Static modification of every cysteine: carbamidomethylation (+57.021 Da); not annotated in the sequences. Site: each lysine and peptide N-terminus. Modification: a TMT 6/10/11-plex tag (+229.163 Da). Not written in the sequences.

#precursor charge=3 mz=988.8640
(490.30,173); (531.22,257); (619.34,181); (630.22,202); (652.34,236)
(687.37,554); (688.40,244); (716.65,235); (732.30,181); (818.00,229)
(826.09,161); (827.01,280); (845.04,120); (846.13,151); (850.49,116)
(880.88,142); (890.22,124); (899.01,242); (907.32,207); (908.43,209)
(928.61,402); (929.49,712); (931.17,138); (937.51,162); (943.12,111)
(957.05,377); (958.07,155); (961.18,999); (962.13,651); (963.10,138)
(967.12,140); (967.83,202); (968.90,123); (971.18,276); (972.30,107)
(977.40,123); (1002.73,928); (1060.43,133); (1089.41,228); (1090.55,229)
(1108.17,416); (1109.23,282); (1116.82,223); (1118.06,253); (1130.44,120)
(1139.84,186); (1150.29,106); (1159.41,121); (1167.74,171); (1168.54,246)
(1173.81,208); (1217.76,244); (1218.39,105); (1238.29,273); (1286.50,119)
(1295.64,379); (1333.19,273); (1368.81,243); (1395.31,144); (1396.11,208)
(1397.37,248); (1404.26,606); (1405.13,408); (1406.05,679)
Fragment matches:
732.30 y4
1089.41 y5
845.04 y10++
928.61 y12++
1002.73 y13++
1167.74 y16++
1217.76 y17++
531.22 b3
630.22 b4
846.13 b6
961.18 b7
1108.17 b8
1404.26 b11
1116.82 b16++
1295.64 b19++
943.12 b7-H2O
962.13 b7 isotope
1109.23 b8 isotope
1405.13 b11 isotope
ID: ATEVSEDFPAQEENVKLENK (confidence 0.99)
Calculated monoisotopic mass: 2963.5696 Da
Precursor error: +0.2 ppm
Matched intensity: 41%
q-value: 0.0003
Source protein: Protein C-mannosyl-transferase DPY19L3 (DPY19L3, Q6ZPD9)
Protein's organism: Homo sapiens
Neutral mass: 2963.570 Da
Order not fixed by the main ion series: A1-E3, S5-E6, P9-A10, E12-V15, L17-N19

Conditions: The biological material was derived from Homo sapiens. The sample: run type: fraction series; material: hiPSC-derived pancreatic endocrine cells and adult pancreatic islets (mixed in TMT pool); extract: basic pH reversed-phase peptide fraction. Enzymatic digestion was performed using trypsin. Spectra were acquired by CID fragmentation; the instrument was Orbitrap Fusion. Low-resolution MS/MS; allow 0.5 m/z on fragment masses.